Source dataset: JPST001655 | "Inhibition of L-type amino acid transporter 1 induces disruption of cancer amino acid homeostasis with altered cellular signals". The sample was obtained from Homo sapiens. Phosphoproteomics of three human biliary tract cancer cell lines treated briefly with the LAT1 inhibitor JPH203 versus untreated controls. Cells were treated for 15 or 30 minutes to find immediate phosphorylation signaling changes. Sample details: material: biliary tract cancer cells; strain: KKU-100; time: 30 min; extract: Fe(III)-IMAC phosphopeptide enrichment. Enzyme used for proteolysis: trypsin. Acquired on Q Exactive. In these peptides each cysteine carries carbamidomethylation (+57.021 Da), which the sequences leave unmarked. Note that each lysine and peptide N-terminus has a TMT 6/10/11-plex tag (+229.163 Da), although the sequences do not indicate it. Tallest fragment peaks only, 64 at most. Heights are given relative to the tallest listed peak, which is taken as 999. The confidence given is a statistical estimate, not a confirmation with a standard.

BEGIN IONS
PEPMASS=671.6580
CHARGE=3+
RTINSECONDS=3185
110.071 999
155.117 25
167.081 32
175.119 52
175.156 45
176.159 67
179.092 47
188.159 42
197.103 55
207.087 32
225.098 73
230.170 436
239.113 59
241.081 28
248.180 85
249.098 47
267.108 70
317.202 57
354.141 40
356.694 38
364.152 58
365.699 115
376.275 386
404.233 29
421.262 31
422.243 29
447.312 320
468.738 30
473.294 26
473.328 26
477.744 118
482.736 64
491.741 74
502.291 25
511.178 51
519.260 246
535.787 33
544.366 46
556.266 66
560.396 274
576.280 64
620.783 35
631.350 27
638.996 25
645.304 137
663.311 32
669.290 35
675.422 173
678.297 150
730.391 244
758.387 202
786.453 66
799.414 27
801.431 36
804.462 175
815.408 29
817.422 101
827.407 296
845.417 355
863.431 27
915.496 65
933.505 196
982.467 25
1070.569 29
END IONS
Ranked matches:
1. SSDGSLS(ph)HEEDLAK: 50%
2. SSDGS(ph)LSHEEDLAK: 50%
The site of the modification is ambiguous.
Protein: Liprin-alpha-1 (PPFIA1, Q13136); Protein positions: 238-251; Protein's organism: Homo sapiens
Fragment assignments (best match): y1 = 376.275, y2 = 447.312, y3 = 560.396, y4 = 675.422, y5 = 804.462, y6 = 933.505, y7 = 1070.569, y7++ = 535.787, b1 = 317.202, b2 = 404.233, b3 = 519.260, b4 = 576.280, b5 = 663.311, y5-H2O = 786.453, y6-H2O = 915.496, b5-H2O = 645.304, b6-H2O = 758.387, b7-H3PO4 = 845.417, b8-H3PO4++ = 491.741, b9-H3PO4++ = 556.266, b10-H3PO4++ = 620.783, b11-H3PO4++ = 678.297, precursor-H3PO4+++ = 638.996, internal HE-CO = 239.113, internal HE-H2O = 249.098, internal HE = 267.108, internal HEED = 511.178, imm(H) = 110.071, cleaved tag = 230.170